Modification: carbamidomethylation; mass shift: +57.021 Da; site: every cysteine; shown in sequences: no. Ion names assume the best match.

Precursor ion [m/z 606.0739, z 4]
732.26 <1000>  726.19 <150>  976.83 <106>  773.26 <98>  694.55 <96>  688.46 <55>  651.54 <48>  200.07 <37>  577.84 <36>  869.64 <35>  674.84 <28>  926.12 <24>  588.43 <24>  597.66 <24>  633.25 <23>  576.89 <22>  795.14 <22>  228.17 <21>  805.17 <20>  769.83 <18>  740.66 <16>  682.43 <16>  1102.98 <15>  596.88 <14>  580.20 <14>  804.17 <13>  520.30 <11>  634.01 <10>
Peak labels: y9++ = 576.89 | y10++ +I = 633.25 | y13++ +ETL = 805.17 | y14++ +E = 869.64 | y15++ +I = 926.12 | y16++ +T = 976.83 | y16+++ = 651.54 | y17+++ +E = 694.55 | y18+++ +I = 732.26 | b2 +NI = 228.17 | y18-H2O+++ = 726.19 | a2 = 200.07
Putative peptide: NIIETIEETLIIQQHGREER
Estimated confidence: 0.99
Modifications: none; Molecular formula: C103H173N31O36; Calculated mass: 2420.2660 Da; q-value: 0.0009; Protein's organism: Staphylococcus aureus; Precursor neutral mass: 2420.266 Da; Residues the ladder does not order: N1-I2, E8-L10, I12-R20

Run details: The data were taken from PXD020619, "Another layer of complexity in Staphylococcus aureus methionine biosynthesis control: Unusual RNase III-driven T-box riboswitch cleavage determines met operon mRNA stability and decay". Sample species: Staphylococcus aureus subsp. aureus str. Newman. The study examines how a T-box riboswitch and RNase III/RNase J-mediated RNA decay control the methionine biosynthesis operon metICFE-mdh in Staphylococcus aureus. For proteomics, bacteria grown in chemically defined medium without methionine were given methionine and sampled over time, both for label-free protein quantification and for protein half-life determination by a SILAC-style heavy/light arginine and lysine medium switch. Conditions of this sample: strain: Newman; material: cells; medium: chemically defined medium without methionine; treatment: methionine addition after methionine deprivation; dose: 10 mM methionine. Proteins were cut into peptides with trypsin. The fragment scans are low resolution (about ±0.5 m/z).